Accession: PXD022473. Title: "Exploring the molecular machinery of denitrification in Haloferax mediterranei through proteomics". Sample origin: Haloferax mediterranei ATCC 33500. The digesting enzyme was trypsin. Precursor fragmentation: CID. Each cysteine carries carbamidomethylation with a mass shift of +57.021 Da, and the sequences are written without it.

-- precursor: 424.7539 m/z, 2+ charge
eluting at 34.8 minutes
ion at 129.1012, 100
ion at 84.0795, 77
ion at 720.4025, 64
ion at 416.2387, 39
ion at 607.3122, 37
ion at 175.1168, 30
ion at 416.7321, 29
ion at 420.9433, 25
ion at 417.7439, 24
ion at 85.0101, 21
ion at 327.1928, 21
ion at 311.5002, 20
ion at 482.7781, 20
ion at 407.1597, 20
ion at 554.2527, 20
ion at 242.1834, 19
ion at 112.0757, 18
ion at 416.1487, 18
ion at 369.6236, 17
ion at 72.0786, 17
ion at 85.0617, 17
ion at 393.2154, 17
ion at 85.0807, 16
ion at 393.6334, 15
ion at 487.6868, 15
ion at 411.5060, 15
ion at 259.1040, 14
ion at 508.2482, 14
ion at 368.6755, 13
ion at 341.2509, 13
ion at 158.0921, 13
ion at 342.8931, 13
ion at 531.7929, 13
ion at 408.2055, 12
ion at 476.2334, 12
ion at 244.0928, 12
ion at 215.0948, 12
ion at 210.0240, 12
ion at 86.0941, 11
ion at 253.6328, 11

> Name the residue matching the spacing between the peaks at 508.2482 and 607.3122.
The separation is 99.0640, consistent with valine (V) at residue mass 99.0684.

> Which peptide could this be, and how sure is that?
KLVDFAR (confident, 99%)

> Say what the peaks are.
immonium V = 72.0786, immonium K-NH3 = 84.0795, immonium L/I = 86.0941, y1-NH3+ = 158.0921, y1+ = 175.1168, b2+ = 242.1834, b3+ = 341.2509, y3+ = 393.2154, precursor-NH3++ = 416.2387, y4+ = 508.2482, y5+ = 607.3122, y6+ = 720.4025

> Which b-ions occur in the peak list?
b2 and b3.